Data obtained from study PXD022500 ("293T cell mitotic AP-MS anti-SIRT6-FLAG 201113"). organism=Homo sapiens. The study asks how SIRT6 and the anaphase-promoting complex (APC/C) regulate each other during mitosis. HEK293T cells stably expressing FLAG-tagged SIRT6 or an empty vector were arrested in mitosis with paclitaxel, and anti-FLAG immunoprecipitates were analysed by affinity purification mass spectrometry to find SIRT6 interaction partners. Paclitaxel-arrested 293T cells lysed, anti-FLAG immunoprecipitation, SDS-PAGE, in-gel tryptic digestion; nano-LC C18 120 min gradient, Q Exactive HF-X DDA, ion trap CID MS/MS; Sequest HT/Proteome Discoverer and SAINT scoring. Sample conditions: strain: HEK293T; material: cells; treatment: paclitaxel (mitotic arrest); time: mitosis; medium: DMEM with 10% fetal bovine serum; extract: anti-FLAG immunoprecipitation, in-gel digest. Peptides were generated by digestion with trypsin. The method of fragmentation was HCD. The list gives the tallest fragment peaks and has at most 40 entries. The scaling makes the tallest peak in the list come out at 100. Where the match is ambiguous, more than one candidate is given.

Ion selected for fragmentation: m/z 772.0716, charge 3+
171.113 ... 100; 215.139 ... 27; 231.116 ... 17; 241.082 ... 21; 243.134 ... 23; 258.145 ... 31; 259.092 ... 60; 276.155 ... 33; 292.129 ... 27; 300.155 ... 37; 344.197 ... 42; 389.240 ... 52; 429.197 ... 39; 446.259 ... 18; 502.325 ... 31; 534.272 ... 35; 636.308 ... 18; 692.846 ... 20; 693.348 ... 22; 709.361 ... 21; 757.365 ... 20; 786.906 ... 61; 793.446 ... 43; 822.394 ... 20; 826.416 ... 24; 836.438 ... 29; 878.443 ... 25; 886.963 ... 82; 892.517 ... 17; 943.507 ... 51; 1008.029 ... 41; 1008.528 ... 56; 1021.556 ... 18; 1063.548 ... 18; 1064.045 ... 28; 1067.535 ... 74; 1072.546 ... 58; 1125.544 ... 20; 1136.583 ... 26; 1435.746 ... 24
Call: GLEEITVHNK[Carbamidomethyl]DEVYQILEK (60%); GLEEITVH[Carbamidomethyl]NKDEVYQILEK (10%)
Localization is not certain.
Observed mass: 2313.193 Da
Marked peaks for the leading candidate:
  171.113 b2
  215.139 internal IT
  241.082 internal EE-H2O
  243.134 internal LE
  258.145 y2-H2O
  259.092 internal EE
  276.155 y2
  292.129 internal YQ
  300.155 b3
  389.240 y3
  429.197 b4
  502.325 y4
  786.906 y12++
  793.446 y6
  836.438 y13++
  878.443 y14-NH3++
  886.963 y14++
  892.517 y7
  943.507 y15++
  1008.029 y16++
  1008.528 y16++ M+1
  1021.556 y8
  1063.548 y17-H2O++
  1064.045 y17-H2O++ M+1
  1072.546 y17++
  1136.583 y9
  1435.746 y11